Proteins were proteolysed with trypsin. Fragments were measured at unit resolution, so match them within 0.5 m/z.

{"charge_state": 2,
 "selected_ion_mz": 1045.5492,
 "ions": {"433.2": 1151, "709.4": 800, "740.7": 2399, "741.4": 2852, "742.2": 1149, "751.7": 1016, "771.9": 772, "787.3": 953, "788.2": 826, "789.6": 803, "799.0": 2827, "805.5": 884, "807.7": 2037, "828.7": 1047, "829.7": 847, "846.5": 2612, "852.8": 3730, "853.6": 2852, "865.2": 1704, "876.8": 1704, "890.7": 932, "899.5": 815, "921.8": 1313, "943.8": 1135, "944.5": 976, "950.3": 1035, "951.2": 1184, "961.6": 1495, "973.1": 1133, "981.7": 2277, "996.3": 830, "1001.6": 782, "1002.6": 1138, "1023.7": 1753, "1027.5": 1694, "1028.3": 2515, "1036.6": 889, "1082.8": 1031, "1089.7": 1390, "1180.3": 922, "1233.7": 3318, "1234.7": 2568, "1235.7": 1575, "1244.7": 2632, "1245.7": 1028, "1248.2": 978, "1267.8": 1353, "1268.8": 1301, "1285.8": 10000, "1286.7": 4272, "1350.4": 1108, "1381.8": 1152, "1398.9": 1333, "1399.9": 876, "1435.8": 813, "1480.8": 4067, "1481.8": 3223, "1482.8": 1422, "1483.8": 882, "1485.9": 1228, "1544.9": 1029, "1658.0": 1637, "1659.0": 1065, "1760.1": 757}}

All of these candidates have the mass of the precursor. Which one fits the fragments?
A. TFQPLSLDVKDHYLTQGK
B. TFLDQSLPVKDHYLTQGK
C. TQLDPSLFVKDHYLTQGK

Best fit: B
Count the b and y ions that match: 14 for A, 19 for B and 12 for C.

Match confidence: 0.99
Ions assigned: 1285.8 [y11], 1286.7 [y11 isotope], 1244.7 [b11], 846.5 [y7], 807.7 [y14^2], 865.2 [y15^2], 1658.0 [b14], 961.6 [y8], 1089.7 [y9], 1398.9 [y12], 921.8 [y16^2], 1485.9 [y13], 1381.8 [b12], 433.2 [y4], 1659.0 [b14 isotope], 1544.9 [b13], 1245.7 [b11 isotope], 944.5 [y8-NH3], 1036.6 [prec-H2O^2], 805.5 [b7], 1399.9 [y12 isotope], 709.4 [y6], 1001.6 [b9]